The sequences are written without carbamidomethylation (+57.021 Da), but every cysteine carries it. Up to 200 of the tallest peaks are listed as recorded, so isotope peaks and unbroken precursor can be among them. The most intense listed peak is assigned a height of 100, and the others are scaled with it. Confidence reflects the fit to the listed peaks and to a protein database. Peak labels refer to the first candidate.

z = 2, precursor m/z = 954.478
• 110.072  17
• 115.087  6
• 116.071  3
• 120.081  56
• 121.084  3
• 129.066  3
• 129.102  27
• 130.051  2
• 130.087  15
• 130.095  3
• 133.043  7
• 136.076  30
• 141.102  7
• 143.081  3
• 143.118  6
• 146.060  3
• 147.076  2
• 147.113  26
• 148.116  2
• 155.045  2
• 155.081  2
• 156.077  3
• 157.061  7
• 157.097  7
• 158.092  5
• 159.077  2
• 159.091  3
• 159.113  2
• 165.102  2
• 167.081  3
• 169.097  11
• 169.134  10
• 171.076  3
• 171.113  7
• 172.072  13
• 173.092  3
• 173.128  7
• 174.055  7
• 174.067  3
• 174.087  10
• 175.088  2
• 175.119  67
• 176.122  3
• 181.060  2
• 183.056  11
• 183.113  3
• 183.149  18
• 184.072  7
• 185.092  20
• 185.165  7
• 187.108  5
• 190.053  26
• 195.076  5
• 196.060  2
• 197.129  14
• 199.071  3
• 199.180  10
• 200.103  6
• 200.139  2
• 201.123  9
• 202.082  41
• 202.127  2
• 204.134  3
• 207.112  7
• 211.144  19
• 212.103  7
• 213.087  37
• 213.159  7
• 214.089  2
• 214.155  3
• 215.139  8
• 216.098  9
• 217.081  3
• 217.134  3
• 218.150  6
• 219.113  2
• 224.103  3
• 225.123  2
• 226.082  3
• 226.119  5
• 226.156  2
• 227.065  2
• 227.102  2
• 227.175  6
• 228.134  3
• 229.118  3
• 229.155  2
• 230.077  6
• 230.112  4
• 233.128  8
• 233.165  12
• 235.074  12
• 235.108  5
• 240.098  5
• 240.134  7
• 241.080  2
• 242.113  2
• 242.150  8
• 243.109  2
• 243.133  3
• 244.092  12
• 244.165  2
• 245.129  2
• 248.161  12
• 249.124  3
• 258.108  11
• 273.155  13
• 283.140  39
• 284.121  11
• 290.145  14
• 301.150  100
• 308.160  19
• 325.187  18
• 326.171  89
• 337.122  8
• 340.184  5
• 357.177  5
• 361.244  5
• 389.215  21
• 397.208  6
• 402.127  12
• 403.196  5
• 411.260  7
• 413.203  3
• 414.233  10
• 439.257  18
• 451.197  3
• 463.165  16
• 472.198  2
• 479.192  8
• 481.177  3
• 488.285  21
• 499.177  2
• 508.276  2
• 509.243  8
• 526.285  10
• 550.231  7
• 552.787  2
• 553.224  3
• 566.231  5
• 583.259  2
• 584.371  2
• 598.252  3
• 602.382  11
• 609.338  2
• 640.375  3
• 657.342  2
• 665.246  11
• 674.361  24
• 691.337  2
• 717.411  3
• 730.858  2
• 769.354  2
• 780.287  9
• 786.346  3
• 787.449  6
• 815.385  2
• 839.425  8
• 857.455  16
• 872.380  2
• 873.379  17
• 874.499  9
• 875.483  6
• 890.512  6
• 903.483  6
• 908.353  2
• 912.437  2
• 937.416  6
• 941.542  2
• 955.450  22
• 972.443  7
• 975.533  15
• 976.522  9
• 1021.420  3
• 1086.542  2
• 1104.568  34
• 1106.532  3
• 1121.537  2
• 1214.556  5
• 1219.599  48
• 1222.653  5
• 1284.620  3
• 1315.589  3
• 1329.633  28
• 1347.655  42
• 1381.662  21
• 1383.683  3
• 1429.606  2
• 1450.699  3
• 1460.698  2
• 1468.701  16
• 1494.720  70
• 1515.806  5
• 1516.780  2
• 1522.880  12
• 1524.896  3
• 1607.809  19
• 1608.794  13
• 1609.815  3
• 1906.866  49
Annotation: 120.081 = immonium F; 121.084 = immonium F iso1; 158.092 = y1-NH3; 159.091 = immonium W; 159.113 = internal SV-CO; 169.097 = internal SV-H2O; 173.128 = internal SL-CO; 174.087 = a2; 175.119 = y1; 176.122 = y1 iso1; 183.113 = internal SL-H2O; 184.072 = b2-H2O; 185.165 = internal VL-CO; 187.108 = internal SV; 201.123 = internal SL; 202.082 = b2; 202.127 = internal SL iso1; 213.159 = internal VL; 216.098 = internal QD-CO; 244.092 = internal QD; 273.155 = a3; 283.140 = b3-H2O; 284.121 = b3-NH3; 290.145 = y2; 301.150 = b3; 389.215 = y3; 397.208 = b4-NH3; 414.233 = b4; 488.285 = y4; 552.787 = y9++; 657.342 = y5-NH3; 674.361 = y5; 787.449 = y6; 857.455 = y7-NH3; 975.533 = y8; 1104.568 = y9; 1219.599 = y10; 1329.633 = y11-H2O; 1347.655 = y11; 1494.720 = y12; 1607.809 = y13
Best match: NSVLFQDETSLWVVDR
Estimated confidence: 0.99
Alternatives: none found
Theoretical neutral mass: 1906.9425 Da; Intensity explained: 41%; Backbone bonds with an ion: 13 of 15; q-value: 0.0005

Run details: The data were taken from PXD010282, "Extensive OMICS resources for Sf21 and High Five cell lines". Species listed for the study: Spodoptera frugiperda and Trichoplusia ni. Conditions of this sample: strain: Sf21; material: cells; extract: tryptic peptides, high pH reversed-phase prefractionated; method: MaxQuant Andromeda peak list, HCD FTMS. Protease for the digest: trypsin. Fragments with a clear isotope pattern were recalculated as singly charged ions.